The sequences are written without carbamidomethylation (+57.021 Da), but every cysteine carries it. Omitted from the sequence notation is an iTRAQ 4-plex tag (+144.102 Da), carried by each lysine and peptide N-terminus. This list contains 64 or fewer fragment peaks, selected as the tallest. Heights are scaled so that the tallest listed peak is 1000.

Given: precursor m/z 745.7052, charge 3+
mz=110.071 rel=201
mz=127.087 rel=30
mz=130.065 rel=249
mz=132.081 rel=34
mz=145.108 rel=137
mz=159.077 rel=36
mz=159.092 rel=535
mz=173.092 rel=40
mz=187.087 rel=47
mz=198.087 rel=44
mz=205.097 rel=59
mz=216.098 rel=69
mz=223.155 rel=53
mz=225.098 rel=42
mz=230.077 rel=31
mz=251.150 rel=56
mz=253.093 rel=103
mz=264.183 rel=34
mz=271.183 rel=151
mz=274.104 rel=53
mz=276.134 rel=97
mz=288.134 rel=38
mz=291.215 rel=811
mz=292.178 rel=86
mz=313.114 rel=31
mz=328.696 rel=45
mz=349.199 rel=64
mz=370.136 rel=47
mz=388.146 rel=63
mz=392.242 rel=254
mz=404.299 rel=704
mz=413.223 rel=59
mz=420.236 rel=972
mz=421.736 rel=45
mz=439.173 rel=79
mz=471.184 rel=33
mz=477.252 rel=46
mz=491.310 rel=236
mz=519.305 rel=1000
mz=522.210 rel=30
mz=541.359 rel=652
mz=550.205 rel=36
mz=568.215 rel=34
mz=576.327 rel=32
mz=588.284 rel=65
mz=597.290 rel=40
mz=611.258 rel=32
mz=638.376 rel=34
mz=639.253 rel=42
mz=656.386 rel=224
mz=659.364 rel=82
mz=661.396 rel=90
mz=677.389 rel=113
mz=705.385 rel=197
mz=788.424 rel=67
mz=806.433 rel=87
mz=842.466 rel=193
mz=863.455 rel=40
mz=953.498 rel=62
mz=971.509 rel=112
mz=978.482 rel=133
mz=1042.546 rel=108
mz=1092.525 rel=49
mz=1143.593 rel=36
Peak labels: 110.071 imm(H) | 145.108 intact tag | 159.077 internal TG | 159.092 imm(W) | 173.092 internal TA | 198.087 internal NT-H2O | 216.098 internal NT | 223.155 internal HL-CO | 225.098 internal DH-CO | 230.077 internal DN | 251.150 internal HL | 253.093 internal DH | 264.183 a1 | 271.183 y3 2+ | 274.104 internal TGD | 288.134 internal WT | 291.215 y1 | 292.178 b1 | 328.696 y4 2+ | 349.199 b2 | 388.146 internal TGDN | 392.242 a3 | 404.299 y2 | 413.223 y5-NH3 2+ | 420.236 b3 | 421.736 y5 2+ | 439.173 internal WDH | 477.252 y6-H2O 2+ | 491.310 a4 | 519.305 b4 | 541.359 y3 | 568.215 internal EWDH | 638.376 y4-H2O | 656.386 y4 | 677.389 a5 | 705.385 b5 | 788.424 b6-H2O | 806.433 b6 | 842.466 y5 | 863.455 b7 | 953.498 y6-H2O | 971.509 y6 | 978.482 b8 | 1042.546 y7 | 1092.525 b9 | 1143.593 y8
Matches: {"FGAVWTGDNTAEWDHLK": "near certain"}
Modified residues: only the fixed ones | Molecular formula: C97[13C]6H147N25[15N]2O29 | Theoretical neutral mass: 2234.1000 Da | Error: -2.8 ppm | Intensity explained: 88% | Cleavages seen: 16 of 16 | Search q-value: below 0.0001 | Protein match: Neutral alpha-glucosidase AB (Ganab, Q8BHN3) | Observed mass: 2234.094 Da | Residues whose order the peaks leave open: none

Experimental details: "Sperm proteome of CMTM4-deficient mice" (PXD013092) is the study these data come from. This sample is of Mus musculus origin. The sample: material: sperm; itraq mix: Cmtm4 knockout and wild type. Digestion of the proteins employed trypsin. Acquisition instrument: Q Exactive.